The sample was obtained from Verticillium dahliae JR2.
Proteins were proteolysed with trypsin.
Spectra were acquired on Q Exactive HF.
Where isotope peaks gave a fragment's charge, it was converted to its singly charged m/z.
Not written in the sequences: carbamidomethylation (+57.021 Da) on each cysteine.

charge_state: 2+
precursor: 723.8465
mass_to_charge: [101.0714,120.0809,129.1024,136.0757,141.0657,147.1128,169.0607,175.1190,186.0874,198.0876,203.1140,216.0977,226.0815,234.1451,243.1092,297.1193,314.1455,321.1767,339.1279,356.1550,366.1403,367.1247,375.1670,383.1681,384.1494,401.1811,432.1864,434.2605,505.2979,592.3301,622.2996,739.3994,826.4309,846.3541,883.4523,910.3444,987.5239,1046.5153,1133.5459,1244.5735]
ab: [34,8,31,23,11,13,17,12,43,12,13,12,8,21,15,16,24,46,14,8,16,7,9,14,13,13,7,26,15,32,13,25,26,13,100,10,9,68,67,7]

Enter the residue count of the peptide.
Peptide length = 14 residues.

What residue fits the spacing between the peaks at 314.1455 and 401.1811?
Spacing 87.0356 -> serine (S), residue mass 87.0320.

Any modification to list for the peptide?
No, there is none to report.

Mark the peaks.
147.1128 [y1+]; 234.1451 [y2+]; 321.1767 [y3+]; 434.2605 [y4+]; 505.2979 [y5+]; 592.3301 [y6+]; 739.3994 [y7+]; 826.4309 [y8+]; 883.4523 [y9+]; 1046.5153 [y10+]; 1133.5459 [y11+]; 186.0874 [b2+]; 314.1455 [b3+]; 401.1811 [b4+]; 129.1024 [y1-H2O+]; 1244.5735 [y12-NH3+]; 622.2996 [y12-H2O++]; 169.0607 [b2-NH3+]; 297.1193 [b3-NH3+]; 383.1681 [b4-H2O+]; 384.1494 [b4-NH3+]; 198.0876 [internal QS-H2O]; 216.0977 [internal QS]; 243.1092 [internal NQ]; 101.0714 [imm. Q]; 120.0809 [imm. F]; 136.0757 [imm. Y]

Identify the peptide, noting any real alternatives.
ANQSYGSFSALSSK (prob. 0.99)

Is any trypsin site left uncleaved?
Zero.